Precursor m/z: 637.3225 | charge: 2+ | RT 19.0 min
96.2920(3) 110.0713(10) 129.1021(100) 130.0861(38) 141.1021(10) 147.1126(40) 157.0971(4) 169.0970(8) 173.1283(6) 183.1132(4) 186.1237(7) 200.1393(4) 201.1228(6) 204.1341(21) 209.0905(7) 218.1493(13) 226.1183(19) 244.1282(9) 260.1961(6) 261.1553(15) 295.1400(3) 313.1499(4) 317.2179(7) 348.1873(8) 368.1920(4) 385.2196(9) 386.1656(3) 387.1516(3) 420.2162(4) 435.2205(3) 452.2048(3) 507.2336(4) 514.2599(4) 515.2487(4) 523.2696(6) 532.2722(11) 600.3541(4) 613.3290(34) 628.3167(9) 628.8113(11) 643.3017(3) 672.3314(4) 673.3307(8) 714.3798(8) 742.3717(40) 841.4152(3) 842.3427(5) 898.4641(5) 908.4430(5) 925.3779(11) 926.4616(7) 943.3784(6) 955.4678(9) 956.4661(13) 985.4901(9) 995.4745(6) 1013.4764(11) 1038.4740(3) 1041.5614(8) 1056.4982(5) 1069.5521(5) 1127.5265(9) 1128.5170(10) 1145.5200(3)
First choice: LDRLDEPSSNK
Probability correct: 0.99
Other contenders: nothing close
Mass error: -0.4 ppm | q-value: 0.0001 | Source protein: 2-oxoglutarate dehydrogenase E1 component (sucA, P0AFG5) | Position in protein: 338-348 | Protein's organism: Escherichia coli | Residues the ladder does not order: L1-D2, L4-D5
Explained peaks: y1 (147.1126), y2 (261.1553), y3 (348.1873), y4 (435.2205), y5 (532.2722), y9^2+ (523.2696), b3 (385.2196), b5 (613.3290), b6 (742.3717), b7^2+ (420.2162), b8 (926.4616), b10 (1127.5265), y1-18 (129.1021), y1-17 (130.0861), y2-17 (244.1282), y5-18 (514.2599), y5-17 (515.2487), y6-18 (643.3017), b3-17 (368.1920), b8-18 (908.4430), b9-18 (995.4745), a2 (201.1228), a6 (714.3798), a8 (898.4641), p-18^2+ (628.3167), p-17^2+ (628.8113), internal PSSN (386.1656)

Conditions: Sample source (organism): Escherichia coli. Digestion was done with trypsin. Acquisition details: instrument Q Exactive, fragmentation HCD.